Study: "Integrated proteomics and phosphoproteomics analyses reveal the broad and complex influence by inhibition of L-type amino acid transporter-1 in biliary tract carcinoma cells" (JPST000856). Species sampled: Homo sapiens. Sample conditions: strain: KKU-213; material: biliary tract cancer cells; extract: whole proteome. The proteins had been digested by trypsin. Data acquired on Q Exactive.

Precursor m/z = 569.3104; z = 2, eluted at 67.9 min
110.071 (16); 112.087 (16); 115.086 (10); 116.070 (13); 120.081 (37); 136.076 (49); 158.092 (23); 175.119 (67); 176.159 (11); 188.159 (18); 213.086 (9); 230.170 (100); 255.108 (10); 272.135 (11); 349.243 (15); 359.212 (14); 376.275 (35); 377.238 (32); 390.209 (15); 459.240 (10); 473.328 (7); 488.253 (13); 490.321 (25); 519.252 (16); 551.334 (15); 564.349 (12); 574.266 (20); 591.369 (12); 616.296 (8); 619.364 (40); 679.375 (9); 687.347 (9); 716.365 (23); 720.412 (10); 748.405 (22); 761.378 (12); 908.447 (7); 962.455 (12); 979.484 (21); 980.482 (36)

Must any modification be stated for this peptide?
Yes. Modification entry: a TMT 6/10/11-plex tag on the N-terminus.

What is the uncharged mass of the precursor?
1136.606 Da, i.e. (m/z − 1.00728) × 2.

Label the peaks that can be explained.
[(112.087, "immonium R-NH3"), (120.081, "immonium F"), (158.092, "y1-NH3+"), (175.119, "y1+"), (230.170, "tag ion"), (272.135, "y2-NH3+"), (349.243, "a1+"), (377.238, "b1+"), (390.209, "y3+"), (490.321, "b2+"), (519.252, "y4+"), (591.369, "a3+"), (619.364, "b3+"), (720.412, "a4+"), (748.405, "b4+"), (761.378, "y6+")]

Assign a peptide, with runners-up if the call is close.
[TMT6plex]-FLEETNR
Conf.: very strong, 99%

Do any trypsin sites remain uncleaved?
None present.

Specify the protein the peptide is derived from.
Cullin-4B (CUL4B, Q13620), residues 389 to 395.

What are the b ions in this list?
b1, b2, b3 and b4.

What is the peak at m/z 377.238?
Peak m/z 377.238 -> b1+: the first residue (F), charge 1+.